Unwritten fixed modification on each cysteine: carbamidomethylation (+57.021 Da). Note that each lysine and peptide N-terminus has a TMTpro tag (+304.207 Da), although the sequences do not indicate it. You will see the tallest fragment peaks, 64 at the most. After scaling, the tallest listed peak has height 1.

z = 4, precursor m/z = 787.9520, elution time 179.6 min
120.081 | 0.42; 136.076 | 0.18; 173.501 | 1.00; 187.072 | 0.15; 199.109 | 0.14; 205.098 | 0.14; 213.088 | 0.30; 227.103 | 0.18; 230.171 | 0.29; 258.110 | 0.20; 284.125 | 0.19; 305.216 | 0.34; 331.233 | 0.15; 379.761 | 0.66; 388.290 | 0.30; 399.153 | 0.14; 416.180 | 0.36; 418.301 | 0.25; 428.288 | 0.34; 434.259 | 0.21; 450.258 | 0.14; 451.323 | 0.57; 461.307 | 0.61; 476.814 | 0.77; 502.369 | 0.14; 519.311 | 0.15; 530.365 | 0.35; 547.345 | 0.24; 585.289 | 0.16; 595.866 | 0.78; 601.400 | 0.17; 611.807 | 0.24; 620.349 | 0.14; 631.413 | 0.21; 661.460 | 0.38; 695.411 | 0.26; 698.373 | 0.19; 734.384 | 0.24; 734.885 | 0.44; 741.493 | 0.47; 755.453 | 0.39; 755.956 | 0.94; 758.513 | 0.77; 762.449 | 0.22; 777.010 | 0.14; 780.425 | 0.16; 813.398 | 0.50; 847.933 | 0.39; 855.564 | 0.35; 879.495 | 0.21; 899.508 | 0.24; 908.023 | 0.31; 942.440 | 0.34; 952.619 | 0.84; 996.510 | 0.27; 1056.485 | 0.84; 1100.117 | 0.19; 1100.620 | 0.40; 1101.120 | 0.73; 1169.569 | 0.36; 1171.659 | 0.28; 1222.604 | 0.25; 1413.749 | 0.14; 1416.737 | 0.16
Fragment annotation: 451.323 [y1]; 661.460 [y3]; 331.233 [y3(2+)]; 758.513 [y4]; 379.761 [y4(2+)]; 855.564 [y5]; 428.288 [y5(2+)]; 952.619 [y6]; 476.814 [y6(2+)]; 741.493 [y8(2+)]; 777.010 [y9(2+)]; 434.259 [b1]; 698.373 [b3]; 813.398 [b4]; 942.440 [b5]; 1056.485 [b6]; 1169.569 [b7]; 601.400 [internal-APK]; 136.076 [immonium Y]; 305.216 [intact tag]
Peptide: EYTDENIQEGLAPKPPPPIK (99%)
Formula: C125[13C]21H233N27[15N]6O42 | Calculated monoisotopic mass: 3147.7638 Da | Precursor mass error: +4.8 ppm | Bonds covered: 13 of 19 | Protein match: Mediator of RNA polymerase II transcription subunit 7 (Med7, Q9CZB6) | Neutral mass: 3147.779 Da | Order taken from the database: Y2-T3, Q8-L11, P13-K14, P18-I19

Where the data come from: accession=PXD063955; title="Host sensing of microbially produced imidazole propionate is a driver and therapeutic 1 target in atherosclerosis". Species of origin: Mus musculus. The peptides result from digestion with trypsin. Data were collected with HCD fragmentation on Orbitrap Fusion.